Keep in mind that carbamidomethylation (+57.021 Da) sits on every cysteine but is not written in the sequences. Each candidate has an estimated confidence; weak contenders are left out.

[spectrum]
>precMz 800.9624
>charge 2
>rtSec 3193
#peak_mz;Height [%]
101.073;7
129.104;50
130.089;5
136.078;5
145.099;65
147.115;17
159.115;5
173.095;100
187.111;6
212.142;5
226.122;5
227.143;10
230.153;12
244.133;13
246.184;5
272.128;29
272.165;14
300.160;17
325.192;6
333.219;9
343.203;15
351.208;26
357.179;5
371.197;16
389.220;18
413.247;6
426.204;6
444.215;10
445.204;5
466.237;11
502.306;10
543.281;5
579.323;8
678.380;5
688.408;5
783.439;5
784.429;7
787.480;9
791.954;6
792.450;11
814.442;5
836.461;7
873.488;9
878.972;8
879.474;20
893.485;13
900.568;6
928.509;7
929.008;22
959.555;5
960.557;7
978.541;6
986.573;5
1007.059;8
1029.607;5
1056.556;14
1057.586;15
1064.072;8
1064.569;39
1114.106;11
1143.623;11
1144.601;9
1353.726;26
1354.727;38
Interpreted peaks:
101.07 → immonium Q
129.10 → y1-H2O
130.09 → y1-NH3
147.12 → y1
226.12 → b2-H2O
244.13 → b2
246.18 → y2
333.22 → y3
688.41 → y6
787.48 → y7
791.95 → prec-H2O²⁺
792.45 → prec-NH3²⁺
814.44 → b7
900.57 → y8
1029.61 → y9
Sequence: KDTLNEIVQNLSVK
Match confidence: very likely
Modifications: none
Elemental formula: C69H121N19O24
Calculated mass: 1599.8832 Da
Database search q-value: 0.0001
Protein: Chaperone protein DnaK (dnaK, A0A1D2KP24)
Protein's organism: Brochothrix thermosphacta
Order not fixed by the main ion series: K1-D2, T3-N5, Q9-L11

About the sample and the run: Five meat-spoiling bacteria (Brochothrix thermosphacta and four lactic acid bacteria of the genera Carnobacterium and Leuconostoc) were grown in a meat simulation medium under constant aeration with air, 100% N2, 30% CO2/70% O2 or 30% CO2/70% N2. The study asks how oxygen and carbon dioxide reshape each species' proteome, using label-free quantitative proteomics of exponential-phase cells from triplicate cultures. Sample details: material: bacterial cells; medium: meat simulation medium; time: exponential growth phase. Protein digestion was performed with trypsin. Fragmentation: HCD; instrument: Q Exactive HF-X.